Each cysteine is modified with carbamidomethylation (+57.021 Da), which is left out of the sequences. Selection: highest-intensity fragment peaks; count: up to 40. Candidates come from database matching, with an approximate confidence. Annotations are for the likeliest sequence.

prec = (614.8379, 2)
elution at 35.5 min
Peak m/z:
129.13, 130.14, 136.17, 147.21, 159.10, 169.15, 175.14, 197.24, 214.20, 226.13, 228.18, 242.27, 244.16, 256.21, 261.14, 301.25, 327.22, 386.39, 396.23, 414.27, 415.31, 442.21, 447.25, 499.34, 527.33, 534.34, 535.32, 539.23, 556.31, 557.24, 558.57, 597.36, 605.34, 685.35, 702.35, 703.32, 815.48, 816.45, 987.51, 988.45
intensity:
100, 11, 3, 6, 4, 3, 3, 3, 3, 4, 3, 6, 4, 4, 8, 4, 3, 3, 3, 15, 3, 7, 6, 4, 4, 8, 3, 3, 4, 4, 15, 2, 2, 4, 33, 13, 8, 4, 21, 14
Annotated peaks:
y(1) +K	147.21
y(2) +N	261.14
y(3) +W	447.25
y(4) +S	534.34
y(5) +A	605.34
y(6) +P	702.35
y(7) +L	815.48
y(9) +GD	987.51
y(10)++ +K	558.57
b(2) +IK	242.27
b(4) +GD	414.27
b(5) +L	527.33
y(1)-H2O	129.13
y(2)-NH3	244.16
y(6)-NH3	685.35
b(4)-H2O	396.23
a(2)	214.20
a(4)	386.39
a(5)	499.34
Imm-W	159.10
b(4) 13C	415.31
y(4) 13C	535.32
y(6) 13C	703.32
y(7) 13C	816.45
y(9) 13C	988.45
Peptide: IKGDLPASWNK
Confidence: 99%
Could also be: none found
PTMs: none
Chemical formula: C56H89N15O16
Calculated mass: 1227.6612 Da
Error: +0.1 ppm
Bond coverage: 9 of 10
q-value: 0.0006
Observed mass: 1227.661 Da

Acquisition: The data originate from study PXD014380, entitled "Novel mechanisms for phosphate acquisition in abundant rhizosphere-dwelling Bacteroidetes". The origin of the sample is Flavobacterium sp. 316. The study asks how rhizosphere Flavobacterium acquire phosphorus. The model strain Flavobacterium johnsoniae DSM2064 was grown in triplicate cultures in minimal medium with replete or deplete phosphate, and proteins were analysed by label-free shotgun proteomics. Cultures in Minimal A medium (glucose) with 1.4 mM or 50 µM KH2PO4, harvested mid-exponential (~18 h); tryptic peptides, nanoLC reversed phase C18 (PepMap), Orbitrap Fusion, HCD with ion trap MS2, label-free quantification (MaxQuant). Sample conditions: strain: DSM2064 (UW101); treatment: phosphate deplete; dose: 50 µM KH2PO4; medium: Minimal A medium with glucose. Protein digestion was performed with trypsin. The mass spectrometer used for acquisition was Orbitrap Fusion ETD. Fragment tolerance: 0.5 m/z.